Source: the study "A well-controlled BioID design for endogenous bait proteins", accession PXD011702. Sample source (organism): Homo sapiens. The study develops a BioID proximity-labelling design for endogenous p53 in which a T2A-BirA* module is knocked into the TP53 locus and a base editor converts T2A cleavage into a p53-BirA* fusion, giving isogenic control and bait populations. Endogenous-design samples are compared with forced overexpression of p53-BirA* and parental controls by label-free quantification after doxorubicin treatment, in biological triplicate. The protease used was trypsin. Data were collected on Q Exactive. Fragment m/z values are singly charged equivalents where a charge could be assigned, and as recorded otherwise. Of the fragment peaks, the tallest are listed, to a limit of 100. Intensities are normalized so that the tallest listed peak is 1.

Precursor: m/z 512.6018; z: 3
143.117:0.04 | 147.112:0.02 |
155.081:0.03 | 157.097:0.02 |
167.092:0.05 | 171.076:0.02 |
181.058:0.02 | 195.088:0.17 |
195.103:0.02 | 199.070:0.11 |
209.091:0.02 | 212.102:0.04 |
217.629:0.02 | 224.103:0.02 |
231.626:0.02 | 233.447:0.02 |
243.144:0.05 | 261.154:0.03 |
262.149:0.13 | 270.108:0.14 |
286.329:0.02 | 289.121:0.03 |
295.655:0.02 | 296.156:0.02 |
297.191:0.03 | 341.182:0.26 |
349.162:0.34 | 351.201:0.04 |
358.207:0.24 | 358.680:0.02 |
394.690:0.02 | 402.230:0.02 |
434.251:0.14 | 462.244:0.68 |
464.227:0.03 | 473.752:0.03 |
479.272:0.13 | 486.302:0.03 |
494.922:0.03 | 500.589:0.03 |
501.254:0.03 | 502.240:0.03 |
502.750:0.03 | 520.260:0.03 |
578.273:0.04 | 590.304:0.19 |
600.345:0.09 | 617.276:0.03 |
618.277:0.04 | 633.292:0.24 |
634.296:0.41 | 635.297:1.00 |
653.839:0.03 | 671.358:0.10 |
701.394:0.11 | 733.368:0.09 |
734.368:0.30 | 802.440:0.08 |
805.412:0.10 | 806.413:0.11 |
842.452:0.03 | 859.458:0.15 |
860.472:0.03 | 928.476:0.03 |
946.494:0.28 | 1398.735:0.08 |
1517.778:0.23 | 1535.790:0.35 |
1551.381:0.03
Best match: HGPGIQSGTTNKPNK
Posterior probability: 0.99
Not ruled out: n/a
Modified residues: none; Formula: C64H106N22O22; Monoisotopic mass: 1534.7852 Da; Error: -1.1 ppm; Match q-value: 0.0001; Protein match: Filamin-A (FLNA, P21333); Location: 1361-1375; Specificity: one end was not made by the enzyme; Order taken from the database: P3-G4
Ion assignments: 147.112 = y1 +K, 261.154 = y2 +N, 358.207 = y3 +P, 486.302 = y4 +K, 600.345 = y5 +N, 701.394 = y6 +T, 351.201 = y6^2+, 802.440 = y7 +T, 859.458 = y8 +G, 946.494 = y9 +S, 473.752 = y9^2+, 671.358 = y13^2+, 1398.735 = y14 +G, 195.088 = b2 +HG, 349.162 = b4 +PG, 462.244 = b5 +I, 231.626 = b5^2+, 590.304 = b6 +Q, 295.655 = b6^2+, 243.144 = y2-18, 341.182 = y3-17, 928.476 = y9-18, 358.680 = b8-18^2+, 167.092 = a2, 434.251 = a5, 1535.790 = precursor, 155.081 = int GP, 212.102 = int PN